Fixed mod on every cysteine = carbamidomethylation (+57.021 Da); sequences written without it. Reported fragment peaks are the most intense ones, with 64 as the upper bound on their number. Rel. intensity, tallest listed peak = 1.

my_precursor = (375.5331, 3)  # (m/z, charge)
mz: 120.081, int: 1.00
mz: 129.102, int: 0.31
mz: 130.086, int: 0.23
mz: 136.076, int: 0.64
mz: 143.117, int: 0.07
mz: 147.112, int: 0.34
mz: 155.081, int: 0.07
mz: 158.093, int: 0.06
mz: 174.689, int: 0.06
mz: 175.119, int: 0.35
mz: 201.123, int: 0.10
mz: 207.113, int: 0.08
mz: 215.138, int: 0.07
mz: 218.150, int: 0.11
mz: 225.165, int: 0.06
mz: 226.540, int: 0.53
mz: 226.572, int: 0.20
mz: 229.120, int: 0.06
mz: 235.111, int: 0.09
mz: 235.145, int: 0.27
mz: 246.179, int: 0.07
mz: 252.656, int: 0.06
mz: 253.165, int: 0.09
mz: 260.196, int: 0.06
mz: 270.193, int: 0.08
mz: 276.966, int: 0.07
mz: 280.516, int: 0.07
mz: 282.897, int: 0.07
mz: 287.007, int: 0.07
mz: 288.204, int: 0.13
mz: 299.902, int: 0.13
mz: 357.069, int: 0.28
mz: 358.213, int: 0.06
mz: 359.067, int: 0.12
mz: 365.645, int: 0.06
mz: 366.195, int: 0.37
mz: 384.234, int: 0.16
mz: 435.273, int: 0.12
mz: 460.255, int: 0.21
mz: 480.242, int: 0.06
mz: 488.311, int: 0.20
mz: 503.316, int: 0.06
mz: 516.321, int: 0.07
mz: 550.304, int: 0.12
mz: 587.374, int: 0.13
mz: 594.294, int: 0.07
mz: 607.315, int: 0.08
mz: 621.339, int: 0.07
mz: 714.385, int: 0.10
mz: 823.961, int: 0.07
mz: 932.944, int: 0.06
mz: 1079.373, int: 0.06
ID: IRNFNDFAK
Confidence: very strong
Calculated mass: 1123.5774 Da
Backbone bonds with an ion: 6 of 8
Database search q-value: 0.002
Protein: Acid phosphatase (FOMPIDRAFT_1170659, S8DQ23)
Order taken from the database: I1-R2, D6-F7
Labelled peaks: y1 at 147.112, y2 at 218.150, y4 at 480.242, y5 at 594.294, b2 at 270.193, b3 at 384.234, y1-H2O at 129.102, y1-NH3 at 130.086, y2-NH3 at 201.123, b2-NH3 at 253.165, imm F at 120.081

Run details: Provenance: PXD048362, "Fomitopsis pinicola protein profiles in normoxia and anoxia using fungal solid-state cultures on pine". Sample from Fomitopsis pinicola. Peptides were produced with trypsin as the protease. Recorded on Orbitrap Exploris 480.